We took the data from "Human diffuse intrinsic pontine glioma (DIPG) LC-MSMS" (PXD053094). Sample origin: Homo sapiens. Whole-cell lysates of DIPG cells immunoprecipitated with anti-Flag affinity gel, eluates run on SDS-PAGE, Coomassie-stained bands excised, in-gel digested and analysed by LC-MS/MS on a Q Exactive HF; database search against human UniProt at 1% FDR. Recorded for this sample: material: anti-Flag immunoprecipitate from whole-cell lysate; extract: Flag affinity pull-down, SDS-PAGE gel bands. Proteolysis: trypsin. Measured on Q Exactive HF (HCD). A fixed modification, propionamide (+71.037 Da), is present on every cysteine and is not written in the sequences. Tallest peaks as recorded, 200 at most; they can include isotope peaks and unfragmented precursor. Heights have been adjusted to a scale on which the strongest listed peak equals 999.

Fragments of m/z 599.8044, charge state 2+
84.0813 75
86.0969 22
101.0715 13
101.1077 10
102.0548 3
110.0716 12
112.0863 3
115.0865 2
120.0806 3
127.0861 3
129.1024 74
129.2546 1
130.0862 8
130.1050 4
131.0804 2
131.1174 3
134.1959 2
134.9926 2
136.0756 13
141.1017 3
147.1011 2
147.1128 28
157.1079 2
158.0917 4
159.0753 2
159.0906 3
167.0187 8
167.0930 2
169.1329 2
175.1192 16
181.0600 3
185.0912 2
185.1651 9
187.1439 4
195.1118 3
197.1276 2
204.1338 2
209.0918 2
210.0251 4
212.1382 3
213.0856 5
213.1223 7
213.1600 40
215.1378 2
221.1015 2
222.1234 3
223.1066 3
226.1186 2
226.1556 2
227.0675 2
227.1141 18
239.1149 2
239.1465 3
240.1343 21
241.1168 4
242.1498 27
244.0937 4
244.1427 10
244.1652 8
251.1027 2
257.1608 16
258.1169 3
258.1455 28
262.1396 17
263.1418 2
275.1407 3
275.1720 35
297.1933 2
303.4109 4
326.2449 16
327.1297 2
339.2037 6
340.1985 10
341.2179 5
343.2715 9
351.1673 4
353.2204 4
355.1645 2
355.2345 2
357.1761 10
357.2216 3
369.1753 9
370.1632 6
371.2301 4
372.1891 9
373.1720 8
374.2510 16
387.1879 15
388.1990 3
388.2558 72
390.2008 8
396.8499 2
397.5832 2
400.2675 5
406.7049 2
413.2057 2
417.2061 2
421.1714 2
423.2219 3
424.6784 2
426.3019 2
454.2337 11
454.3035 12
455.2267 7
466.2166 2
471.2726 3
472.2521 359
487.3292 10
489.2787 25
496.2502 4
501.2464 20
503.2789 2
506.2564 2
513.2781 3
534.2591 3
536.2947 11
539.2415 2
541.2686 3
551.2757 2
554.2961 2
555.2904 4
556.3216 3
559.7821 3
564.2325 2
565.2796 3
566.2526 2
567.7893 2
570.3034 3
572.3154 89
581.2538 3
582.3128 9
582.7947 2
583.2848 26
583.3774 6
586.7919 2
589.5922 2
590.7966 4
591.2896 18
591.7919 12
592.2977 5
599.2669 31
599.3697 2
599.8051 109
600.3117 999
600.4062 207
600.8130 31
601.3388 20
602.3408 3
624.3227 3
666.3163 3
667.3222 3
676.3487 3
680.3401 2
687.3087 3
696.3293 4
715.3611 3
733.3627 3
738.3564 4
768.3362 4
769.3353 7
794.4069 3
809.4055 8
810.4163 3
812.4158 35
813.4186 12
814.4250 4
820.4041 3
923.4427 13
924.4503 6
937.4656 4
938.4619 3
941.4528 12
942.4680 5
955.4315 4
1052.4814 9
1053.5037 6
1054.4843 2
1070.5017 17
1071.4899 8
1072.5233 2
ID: KEEPDPLQDK
ID confidence: 0.99
Elemental formula: C51H83N13O20 | Calculated monoisotopic mass: 1197.5877 Da | Explained intensity: 21% | Backbone bonds with an ion: 8 of 9 | Taxon: Homo sapiens | Precursor neutral mass: 1197.594 Da | Order taken from the database: D5-P6
Fragment assignments: 599.8051 -> parent++; 84.0813 -> imm K-NH3; 129.1024 -> y1-H2O; 812.4158 -> y7; 258.1455 -> b2; 147.1128 -> y1; 86.0969 -> imm L/I; 240.1343 -> b2-H2O; 591.2896 -> parent-NH3++; 1070.5017 -> y9; 262.1396 -> y2; 387.1879 -> b3; 101.0715 -> imm Q; 923.4427 -> y8-H2O; 591.7919 -> parent-NH3++ iso1; 813.4186 -> y7 iso1; 941.4528 -> y8; 454.2337 -> internal DPLQ; 101.1077 -> a1; 357.1761 -> internal LQD; 1052.4814 -> b9; 369.1753 -> b3-H2O; 372.1891 -> y3-H2O; 390.2008 -> y3; 373.1720 -> y3-NH3; 809.4055 -> b7; 130.0862 -> y1-NH3; 339.2037 -> internal PLQ; 924.4503 -> y8-H2O iso1; 370.1632 -> b3-NH3; 592.2977 -> parent-NH3++ iso2; 937.4656 -> b8; 130.1050 -> y1-H2O iso1; 241.1168 -> b2-NH3; 696.3293 -> b6; 814.4250 -> y7 iso2; 590.7966 -> parent-H2O++; 938.4619 -> b8 iso1; 715.3611 -> y6; 423.2219 -> internal PDPL; 581.2538 -> b5-H2O; 794.4069 -> y7-H2O; 102.0548 -> imm E; 263.1418 -> y2 iso1; 503.2789 -> y4